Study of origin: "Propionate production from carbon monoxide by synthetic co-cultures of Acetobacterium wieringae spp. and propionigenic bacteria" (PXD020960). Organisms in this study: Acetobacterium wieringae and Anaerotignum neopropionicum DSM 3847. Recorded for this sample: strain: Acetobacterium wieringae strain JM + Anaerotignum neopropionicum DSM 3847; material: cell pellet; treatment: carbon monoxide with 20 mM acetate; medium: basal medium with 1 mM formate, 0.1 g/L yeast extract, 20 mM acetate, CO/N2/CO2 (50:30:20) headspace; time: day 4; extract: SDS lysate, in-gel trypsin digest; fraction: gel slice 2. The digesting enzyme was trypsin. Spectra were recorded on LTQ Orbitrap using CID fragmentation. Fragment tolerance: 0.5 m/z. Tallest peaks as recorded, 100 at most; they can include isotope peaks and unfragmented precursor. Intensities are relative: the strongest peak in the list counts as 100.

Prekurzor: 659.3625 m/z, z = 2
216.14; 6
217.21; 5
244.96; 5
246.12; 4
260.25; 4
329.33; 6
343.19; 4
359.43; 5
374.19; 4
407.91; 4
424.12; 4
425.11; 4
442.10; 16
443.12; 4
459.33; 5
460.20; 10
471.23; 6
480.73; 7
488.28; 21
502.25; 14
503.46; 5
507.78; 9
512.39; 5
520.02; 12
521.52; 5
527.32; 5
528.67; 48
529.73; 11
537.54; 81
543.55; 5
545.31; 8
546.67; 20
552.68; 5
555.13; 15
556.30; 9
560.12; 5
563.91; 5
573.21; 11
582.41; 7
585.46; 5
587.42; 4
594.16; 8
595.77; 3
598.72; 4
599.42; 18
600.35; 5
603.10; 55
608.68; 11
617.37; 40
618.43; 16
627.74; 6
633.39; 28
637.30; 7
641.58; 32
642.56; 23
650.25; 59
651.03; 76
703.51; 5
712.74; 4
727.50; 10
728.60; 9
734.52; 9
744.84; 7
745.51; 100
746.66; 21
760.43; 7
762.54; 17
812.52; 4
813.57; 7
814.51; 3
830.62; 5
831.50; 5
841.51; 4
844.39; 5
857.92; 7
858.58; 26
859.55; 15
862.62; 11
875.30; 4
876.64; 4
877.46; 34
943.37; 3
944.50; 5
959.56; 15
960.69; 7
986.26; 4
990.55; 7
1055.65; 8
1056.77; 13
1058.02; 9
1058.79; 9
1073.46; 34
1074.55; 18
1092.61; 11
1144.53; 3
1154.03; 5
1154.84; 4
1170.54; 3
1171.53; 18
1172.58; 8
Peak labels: 260.25 is y2+ +IK, 374.19 is y3+ +N, 488.28 is y4+ +N, 617.37 is y5+ +E, 745.51 is y6+ +K, 858.58 is y7+ +I, 959.56 is y8+ +T, 1073.46 is y9+ +N, 537.54 is y9++, 603.10 is y10++ +M, 460.20 is b4+, 573.21 is b5+ +I, 830.62 is b7+ +KE, 944.50 is b8+ +N, 1171.53 is b10+ +NI, 599.42 is y5-H2O+, 727.50 is y6-H2O+, 841.51 is y7-NH3+, 1055.65 is y9-H2O+, 442.10 is b4-H2O+, 812.52 is b7-H2O+, 813.57 is b7-NH3+, 650.25 is prec-H2O++, 618.43 is y5+ iso1, 746.66 is y6+ iso1, 814.51 is b7-NH3+ iso1, 859.55 is y7+ iso1, 960.69 is y8+ iso1, 1074.55 is y9+ iso1, 1172.58 is b10+ iso1
Peptide candidates:
#1 LMNTIKENNIK, 0.99
Elemental formula: C56H100N16O18S
Precursor mass error: -1.3 ppm
Explained intensity: 49%
Bond coverage: 10 of 10
Precursor neutral mass: 1316.710 Da
Specificity: one end was not made by the enzyme
Order taken from the database: none